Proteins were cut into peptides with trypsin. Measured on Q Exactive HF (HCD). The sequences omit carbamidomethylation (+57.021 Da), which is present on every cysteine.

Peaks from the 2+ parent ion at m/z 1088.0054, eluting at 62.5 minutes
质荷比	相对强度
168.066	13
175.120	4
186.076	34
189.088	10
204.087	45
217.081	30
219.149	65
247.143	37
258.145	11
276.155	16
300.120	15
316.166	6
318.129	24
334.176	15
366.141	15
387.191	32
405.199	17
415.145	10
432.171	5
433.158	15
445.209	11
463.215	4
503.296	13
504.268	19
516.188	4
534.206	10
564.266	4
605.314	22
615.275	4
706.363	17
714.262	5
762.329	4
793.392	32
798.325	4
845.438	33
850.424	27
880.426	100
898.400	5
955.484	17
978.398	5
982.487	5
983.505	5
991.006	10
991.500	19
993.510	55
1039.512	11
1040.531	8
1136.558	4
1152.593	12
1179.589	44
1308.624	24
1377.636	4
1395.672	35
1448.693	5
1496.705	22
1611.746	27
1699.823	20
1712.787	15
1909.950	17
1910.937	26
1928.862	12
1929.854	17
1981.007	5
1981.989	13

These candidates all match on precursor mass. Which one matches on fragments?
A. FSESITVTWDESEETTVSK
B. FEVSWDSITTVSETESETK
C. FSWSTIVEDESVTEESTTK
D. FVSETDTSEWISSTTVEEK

Candidate D: FVSETDTSEWISSTTVEEK.

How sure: 0.99
Peak identities:
y2+: 276.155
y3+: 405.199
y4+: 504.268
y5+: 605.314
y6+: 706.363
y7+: 793.392
y8+: 880.426
y9+: 993.510
y10+: 1179.589
y11+: 1308.624
y12+: 1395.672
y13+: 1496.705
y14+: 1611.746
y15+: 1712.787
y17+: 1928.862
b2+: 247.143
b3+: 334.176
b4+: 463.215
b5+: 564.266
y2-H2O+: 258.145
y3-H2O+: 387.191
b3-H2O+: 316.166
b4-H2O+: 445.209
b7-H2O+: 762.329
b9-H2O+: 978.398
a2+: 219.149
internal-TS: 189.088
internal-SE: 217.081
internal-SET-H2O: 300.120
internal-SET: 318.129
internal-SETD: 433.158
y17+ iso1: 1929.854